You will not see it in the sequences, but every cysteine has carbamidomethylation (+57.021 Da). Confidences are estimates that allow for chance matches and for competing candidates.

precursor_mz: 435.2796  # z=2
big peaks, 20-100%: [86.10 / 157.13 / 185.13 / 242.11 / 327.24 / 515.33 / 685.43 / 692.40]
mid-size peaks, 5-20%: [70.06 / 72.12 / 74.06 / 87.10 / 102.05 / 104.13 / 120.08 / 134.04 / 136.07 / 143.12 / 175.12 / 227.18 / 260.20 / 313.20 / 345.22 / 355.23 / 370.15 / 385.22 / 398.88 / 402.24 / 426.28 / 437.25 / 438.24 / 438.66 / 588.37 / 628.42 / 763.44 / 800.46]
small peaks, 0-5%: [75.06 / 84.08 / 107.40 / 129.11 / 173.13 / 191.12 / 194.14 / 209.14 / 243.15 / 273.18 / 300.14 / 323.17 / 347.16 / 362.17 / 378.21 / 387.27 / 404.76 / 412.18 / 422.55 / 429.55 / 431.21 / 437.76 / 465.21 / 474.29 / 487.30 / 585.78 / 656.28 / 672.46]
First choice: AIGIIGGLR (0.99)
Modified residues: none
Formula: C39H72N12O10
Theoretical neutral mass: 868.5494 Da
Precursor mass error: -5.5 ppm
Cleavages seen: 6 of 8
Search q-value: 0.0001
Protein's organism: Pseudomonas taiwanensis
Residues whose order the peaks leave open: A1-I2, G7-L8
Interpreted peaks:
86.10  immonium L/I
87.10  immonium L/I 13C
129.11  immonium R
157.13  a2
175.12  y1
185.13  b2
327.24  a4
345.22  y3
355.23  b4
385.22  y4-NH3
402.24  y4
426.28  prec-H2O++
515.33  y5
628.42  y6
685.43  y7

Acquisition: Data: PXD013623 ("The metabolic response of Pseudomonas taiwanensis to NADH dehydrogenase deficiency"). The sample is from Pseudomonas taiwanensis. The sample: strain: VLB120; material: cells. Proteins were digested with trypsin. The experiment used 6550 iFunnel Q-TOF LC/MS as its mass spectrometer.